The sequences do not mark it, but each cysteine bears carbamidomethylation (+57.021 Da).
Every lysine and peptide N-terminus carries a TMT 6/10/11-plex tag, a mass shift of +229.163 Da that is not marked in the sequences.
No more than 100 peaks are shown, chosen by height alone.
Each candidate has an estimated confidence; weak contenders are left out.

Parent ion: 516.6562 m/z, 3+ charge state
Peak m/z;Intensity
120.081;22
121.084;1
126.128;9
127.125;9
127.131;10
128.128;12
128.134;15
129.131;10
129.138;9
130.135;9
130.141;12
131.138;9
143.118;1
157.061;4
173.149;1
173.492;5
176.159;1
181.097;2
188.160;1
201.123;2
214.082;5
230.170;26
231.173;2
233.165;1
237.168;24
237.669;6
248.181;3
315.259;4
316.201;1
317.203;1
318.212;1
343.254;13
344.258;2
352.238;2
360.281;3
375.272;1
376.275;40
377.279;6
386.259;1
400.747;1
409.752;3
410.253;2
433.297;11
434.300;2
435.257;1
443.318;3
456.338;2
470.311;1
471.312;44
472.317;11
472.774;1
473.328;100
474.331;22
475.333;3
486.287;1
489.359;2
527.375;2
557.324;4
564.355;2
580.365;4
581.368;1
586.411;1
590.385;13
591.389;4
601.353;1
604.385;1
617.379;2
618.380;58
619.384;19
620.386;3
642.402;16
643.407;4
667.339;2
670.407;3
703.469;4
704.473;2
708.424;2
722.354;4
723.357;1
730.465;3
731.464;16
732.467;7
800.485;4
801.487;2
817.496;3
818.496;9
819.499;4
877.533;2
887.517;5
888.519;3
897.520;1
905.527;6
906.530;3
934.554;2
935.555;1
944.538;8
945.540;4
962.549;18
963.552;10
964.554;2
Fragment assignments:
376.275,y1+
230.170,whole tag
731.464,b5+
128.134,tag reporter
343.254,b1+
130.141,tag reporter
128.128,tag reporter
433.297,y2+
127.131,tag reporter
129.131,tag reporter
127.125,tag reporter
131.138,tag reporter
129.138,tag reporter
130.135,tag reporter
818.496,b6+
126.128,tag reporter
732.467,b5+ iso1
905.527,b7+
377.279,y1+ iso1
887.517,b7-H2O+
315.259,a1+
800.485,b6-H2O+
703.469,a5+
819.499,b6+ iso1
817.496,y6+
906.530,b7+ iso1
730.465,y5+
888.519,b7-H2O+ iso1
231.173,whole tag iso1
877.533,a7+
801.487,b6-H2O+ iso1
434.300,y2+ iso1
704.473,a5+ iso1
344.258,b1+ iso1
897.520,y7-NH3+
Top candidate: IPPPPSSLPGK
Posterior probability: 99%
Mods: only the fixed ones | Elemental formula: C67[13C]8H124N14[15N]2O18 | Mass error: -1.3 ppm | Bond coverage: 6 of 10 | Source protein: Signal peptide peptidase-like 2B (A0A8D0PNT7) | Protein's organism: Sus scrofa | Measured neutral mass: 1546.947 Da

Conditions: The sample was prepared from Sus scrofa domesticus. Recorded for this sample: strain: Large White; material: myocardial tissue. Peptides were generated by digestion with trypsin. MS2 spectra: HCD, acquired on Orbitrap Fusion.